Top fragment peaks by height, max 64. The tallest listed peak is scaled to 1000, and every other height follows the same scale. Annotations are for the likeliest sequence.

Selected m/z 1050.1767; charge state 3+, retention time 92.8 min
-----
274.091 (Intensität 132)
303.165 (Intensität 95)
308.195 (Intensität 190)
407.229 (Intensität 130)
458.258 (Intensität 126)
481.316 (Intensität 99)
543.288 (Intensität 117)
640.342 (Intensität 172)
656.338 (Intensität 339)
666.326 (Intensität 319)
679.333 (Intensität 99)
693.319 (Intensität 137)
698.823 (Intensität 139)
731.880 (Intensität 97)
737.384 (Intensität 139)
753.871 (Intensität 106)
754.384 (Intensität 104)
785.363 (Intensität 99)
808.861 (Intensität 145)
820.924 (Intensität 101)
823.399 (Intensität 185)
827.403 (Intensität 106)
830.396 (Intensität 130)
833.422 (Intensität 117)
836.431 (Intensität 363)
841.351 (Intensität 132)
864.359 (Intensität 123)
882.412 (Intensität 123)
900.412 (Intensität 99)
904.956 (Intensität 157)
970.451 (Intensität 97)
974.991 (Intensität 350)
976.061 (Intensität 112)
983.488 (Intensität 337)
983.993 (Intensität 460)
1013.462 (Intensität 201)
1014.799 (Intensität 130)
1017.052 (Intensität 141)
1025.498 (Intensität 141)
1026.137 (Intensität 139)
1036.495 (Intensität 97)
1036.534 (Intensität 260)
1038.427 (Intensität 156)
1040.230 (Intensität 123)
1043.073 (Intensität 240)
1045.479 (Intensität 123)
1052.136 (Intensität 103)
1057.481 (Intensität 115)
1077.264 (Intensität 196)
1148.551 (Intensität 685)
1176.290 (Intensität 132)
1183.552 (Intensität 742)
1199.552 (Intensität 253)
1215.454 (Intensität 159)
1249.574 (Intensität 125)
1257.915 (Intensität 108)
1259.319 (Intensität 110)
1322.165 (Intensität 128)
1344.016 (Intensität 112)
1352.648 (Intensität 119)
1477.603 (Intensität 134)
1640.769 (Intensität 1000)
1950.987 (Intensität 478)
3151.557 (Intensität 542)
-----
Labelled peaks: 407.23 y_3 | 666.33 y_5 | 836.43 y_7 | 1036.53 y_9 | 656.34 b_6 | 1199.55 b_11
Candidate: LPM[+15.9949]VAQPC[+57.0215]TGQPPIWAFDSTVGLC[+57.0215]VPYK - weak

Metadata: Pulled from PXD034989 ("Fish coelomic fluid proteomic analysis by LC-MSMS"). Protease for the digest: trypsin. Mass spectrometer used: timsTOF Pro.